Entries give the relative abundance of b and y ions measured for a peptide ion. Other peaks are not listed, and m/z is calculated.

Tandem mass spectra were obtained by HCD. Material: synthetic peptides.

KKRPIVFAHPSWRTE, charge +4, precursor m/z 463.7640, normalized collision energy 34
<peaks>
129.102  24 [b2++]
148.060  17 [y1+]
249.108  2 [y2+]
359.894  3 [b9+++]
361.755  1 [b6++]
388.190  100 [y6++]
405.209  5 [y3+]
413.298  2 [b3+]
435.290  5 [b7++]
456.720  5 [y7++]
470.808  20 [b8++]
480.586  1 [y12+++]
492.238  2 [y8++]
532.620  6 [y13+++]
539.338  21 [b9++]
565.773  6 [y9++]
575.318  36 [y14+++]
591.289  28 [y4+]
615.307  5 [y10++]
678.321  62 [y5+]
720.375  1 [y12++]
722.504  1 [b6+]
775.373  56 [y6+]
869.572  2 [b7+]
912.432  2 [y7+]
940.609  9 [b8+]
983.469  1 [y8+]
</peaks>

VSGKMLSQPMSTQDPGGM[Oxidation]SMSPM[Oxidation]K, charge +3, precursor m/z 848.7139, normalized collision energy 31
<peaks>
147.113  11 [y1+]
187.108  12 [b2+]
294.148  7 [y2+]
372.224  13 [b4+]
391.201  56 [y3+]
416.223  11 [b8++]
464.750  11 [b9++]
478.233  28 [y4+]
503.265  16 [b5+]
527.722  63 [y10++]
609.273  8 [y5+]
616.349  31 [b6+]
649.265  3 [y12++]
688.339  3 [b13++]
696.305  14 [y6+]
703.381  14 [b7+]
831.439  100 [b8+]
843.341  4 [y7+]
857.351  11 [y16++]
900.362  9 [y8+]
957.384  20 [y9+]
1054.437  85 [y10+]
1059.533  13 [b10+]
1146.565  5 [b11+]
1169.464  17 [y11+]
1247.612  3 [b12+]
1485.602  3 [y14+]
1490.698  8 [b14+]
</peaks>

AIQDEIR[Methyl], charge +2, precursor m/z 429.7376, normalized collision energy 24
<peaks>
185.128  26 [b2+]
189.135  9 [y1+]
302.219  8 [y2+]
313.187  4 [b3+]
337.677  22 [y5++]
394.219  9 [y6++]
431.261  10 [y3+]
546.288  42 [y4+]
674.347  100 [y5+]
</peaks>

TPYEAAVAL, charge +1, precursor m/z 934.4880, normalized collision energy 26
<peaks>
199.108  3 [b2+]
362.171  9 [b3+]
491.214  28 [b4+]
562.251  35 [b5+]
573.324  1 [y6+]
633.288  100 [b6+]
732.356  85 [b7+]
803.393  35 [b8+]
833.440  2 [y8+]
</peaks>

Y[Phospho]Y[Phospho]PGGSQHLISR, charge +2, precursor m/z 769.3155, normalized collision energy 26
<peaks>
175.119  4 [y1+]
262.151  10 [y2+]
375.235  4 [y3+]
487.067  16 [b2+]
488.319  5 [y4+]
526.286  100 [y10++]
625.378  3 [y5+]
647.801  7 [y11++]
840.469  2 [y7+]
897.490  5 [y8+]
954.512  5 [y9+]
1050.312  2 [b8+]
1051.564  24 [y10+]
1163.396  3 [b9+]
1276.480  6 [b10+]
</peaks>

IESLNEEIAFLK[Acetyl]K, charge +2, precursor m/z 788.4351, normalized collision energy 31
<peaks>
147.113  17 [y1+]
243.134  100 [b2+]
317.218  83 [y2+]
330.166  67 [b3+]
430.302  63 [y3+]
567.314  2 [y9++]
577.371  70 [y4+]
648.408  97 [y5+]
686.336  12 [b6+]
761.492  57 [y6+]
815.378  6 [b7+]
890.535  60 [y7+]
928.462  1 [b8+]
999.499  3 [b9+]
1019.577  48 [y8+]
1133.620  87 [y9+]
1146.568  1 [b10+]
1246.704  21 [y10+]
1333.736  66 [y11+]
1462.779  10 [y12+]
</peaks>

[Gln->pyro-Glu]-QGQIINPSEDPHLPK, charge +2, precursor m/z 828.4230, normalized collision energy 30
<peaks>
147.113  4 [y1+]
169.061  1 [b2+]
244.166  27 [y2+]
297.119  100 [b3+]
357.250  6 [y3+]
410.203  78 [b4+]
494.309  1 [y4+]
510.261  13 [y9++]
523.287  21 [b5+]
567.283  7 [y10++]
591.361  43 [y5+]
623.825  2 [y11++]
637.330  2 [b6+]
706.388  4 [y6+]
835.431  3 [y7+]
922.463  5 [y8+]
1019.516  62 [y9+]
1133.559  43 [y10+]
1246.643  10 [y11+]
1299.596  5 [b12+]
1412.680  6 [b13+]
</peaks>

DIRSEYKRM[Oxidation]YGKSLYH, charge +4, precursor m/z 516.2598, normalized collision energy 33
<peaks>
156.077  100 [y1+]
229.118  5 [b2+]
260.132  3 [y4++]
319.140  16 [y2+]
324.179  2 [y5++]
432.224  5 [y3+]
472.251  5 [b4+]
487.915  11 [y11+++]
507.739  6 [y8++]
515.261  18 [b12+++]
519.256  23 [y4+]
524.780  2 [b8++]
544.272  5 [b13+++]
559.940  2 [y13+++]
581.966  3 [b14+++]
601.294  16 [b5+]
611.974  2 [y14+++]
636.321  8 [b15+++]
647.351  3 [y5+]
708.340  5 [b11++]
764.357  2 [b6+]
772.388  3 [b12++]
</peaks>

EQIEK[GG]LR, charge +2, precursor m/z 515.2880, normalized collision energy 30
<peaks>
175.119  18 [y1+]
258.108  31 [b2+]
288.203  28 [y2+]
330.195  2 [y4++]
371.193  2 [b3+]
386.737  16 [y5++]
450.767  1 [y6++]
530.341  48 [y3+]
659.383  100 [y4+]
772.468  91 [y5+]
</peaks>

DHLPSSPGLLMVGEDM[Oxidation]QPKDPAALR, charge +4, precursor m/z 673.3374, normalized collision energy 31
<peaks>
175.119  10 [y1+]
253.093  16 [b2+]
288.203  2 [y2+]
366.177  26 [b3+]
367.677  2 [b7++]
396.188  5 [b8++]
434.256  3 [y8++]
452.730  14 [b9++]
509.272  15 [b10++]
514.924  2 [y14+++]
527.330  76 [y5+]
550.262  2 [b5+]
571.803  14 [y10++]
574.792  5 [b11++]
629.316  11 [y11++]
637.294  13 [b6+]
642.357  8 [y6+]
652.837  1 [b13++]
693.838  9 [y12++]
722.348  100 [y13++]
734.347  1 [b7+]
743.373  1 [y21+++]
770.452  2 [y7+]
771.883  61 [y14++]
791.368  36 [b8+]
813.419  1 [y23+++]
837.403  36 [y15++]
839.410  3 [b24+++]
867.505  33 [y8+]
893.945  9 [y16++]
904.452  53 [b9+]
995.563  3 [y9+]
1017.536  28 [b10+]
1142.599  1 [y10+]
1148.577  10 [b11+]
</peaks>

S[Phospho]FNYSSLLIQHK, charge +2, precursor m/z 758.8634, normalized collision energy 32
<peaks>
147.113  9 [y1+]
284.172  47 [y2+]
315.074  14 [b2+]
412.230  30 [y3+]
429.117  21 [b3+]
463.277  4 [y8++]
525.314  39 [y4+]
544.809  8 [y9++]
592.180  5 [b4+]
601.830  12 [y10++]
638.398  35 [y5+]
675.364  5 [y11++]
751.482  24 [y6+]
838.515  50 [y7+]
925.547  100 [y8+]
1088.610  73 [y9+]
1202.653  15 [y10+]
</peaks>